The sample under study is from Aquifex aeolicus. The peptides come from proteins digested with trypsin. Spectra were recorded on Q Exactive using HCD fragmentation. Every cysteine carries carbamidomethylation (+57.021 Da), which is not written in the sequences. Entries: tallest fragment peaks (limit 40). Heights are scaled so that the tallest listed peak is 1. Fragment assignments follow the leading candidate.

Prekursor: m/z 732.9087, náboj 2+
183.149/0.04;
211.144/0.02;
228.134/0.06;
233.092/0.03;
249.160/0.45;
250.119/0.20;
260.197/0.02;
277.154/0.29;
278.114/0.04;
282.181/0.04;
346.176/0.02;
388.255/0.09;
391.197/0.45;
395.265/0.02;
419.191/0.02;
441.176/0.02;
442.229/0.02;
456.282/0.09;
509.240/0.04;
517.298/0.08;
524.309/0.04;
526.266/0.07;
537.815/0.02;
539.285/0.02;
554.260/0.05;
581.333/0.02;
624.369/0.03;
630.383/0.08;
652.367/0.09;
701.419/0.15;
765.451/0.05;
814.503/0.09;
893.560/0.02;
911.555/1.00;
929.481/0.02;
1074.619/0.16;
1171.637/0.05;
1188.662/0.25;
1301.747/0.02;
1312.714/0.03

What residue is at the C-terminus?
That is lysine (K).

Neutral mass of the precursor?
1463.803 Da, from (m/z − 1.00728) × 2.

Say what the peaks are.
260.197 (y2 +LK) | 388.255 (y4 +GA) | 517.298 (y5 +E) | 630.383 (y6 +L) | 701.419 (y7 +A) | 814.503 (y8 +I) | 911.555 (y9 +P) | 456.282 (y9^2) | 1074.619 (y10 +Y) | 537.815 (y10^2) | 1188.662 (y11 +N) | 1301.747 (y12 +L) | 277.154 (b2 +YL) | 391.197 (b3 +N) | 554.260 (b4 +Y) | 1171.637 (y11-17) | 249.160 (a2) | 526.266 (a4) | 183.149 (internal PI-28) | 211.144 (internal PI) | 228.134 (internal LN) | 250.119 (internal NY-28) | 278.114 (internal NY) | 282.181 (internal PIA) | 395.265 (internal PIAL) | 524.309 (internal PIALE) | 581.333 (internal PIALEG)

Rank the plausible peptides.
YLNYPIALEGALK (confidence 99%)

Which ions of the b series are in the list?
b2, b3 and b4.